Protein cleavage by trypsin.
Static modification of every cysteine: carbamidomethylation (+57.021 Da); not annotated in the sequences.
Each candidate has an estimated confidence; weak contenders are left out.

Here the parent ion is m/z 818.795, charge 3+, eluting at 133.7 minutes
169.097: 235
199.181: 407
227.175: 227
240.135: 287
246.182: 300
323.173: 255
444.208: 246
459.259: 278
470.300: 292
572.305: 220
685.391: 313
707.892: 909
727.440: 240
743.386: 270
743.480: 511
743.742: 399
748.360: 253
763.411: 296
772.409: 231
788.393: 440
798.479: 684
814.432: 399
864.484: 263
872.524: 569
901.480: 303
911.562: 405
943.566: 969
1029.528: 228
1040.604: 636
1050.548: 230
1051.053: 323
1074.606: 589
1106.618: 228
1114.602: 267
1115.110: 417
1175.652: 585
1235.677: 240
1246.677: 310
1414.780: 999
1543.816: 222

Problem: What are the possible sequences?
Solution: ILKDSGLAIEPAATMAEGAQKIVK [99%]

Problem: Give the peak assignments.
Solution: 246.18: y(2) | 743.48: y(7) | 872.52: y(8) | 943.57: y(9) | 1074.61: y(10) | 1175.65: y(11) | 1246.68: y(12) | 1414.78: y(14) | 707.89: y(14)++ | 1543.82: y(15) | 772.41: y(15)++ | 864.48: y(17)++ | 1050.55: y(21)++ | 1114.60: y(22)++ | 227.18: b(2) | 470.30: b(4) | 727.44: b(7) | 798.48: b(8) | 911.56: b(9) | 1040.60: b(10) | 763.41: y(15)-H2O++ | 199.18: a(2) | 169.10: internal PA | 240.14: internal PAA | 1051.05: y(21)++ isotope | 1115.11: y(22)++ isotope

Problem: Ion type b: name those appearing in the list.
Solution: b2, b4, b7, b8, b9 and b10.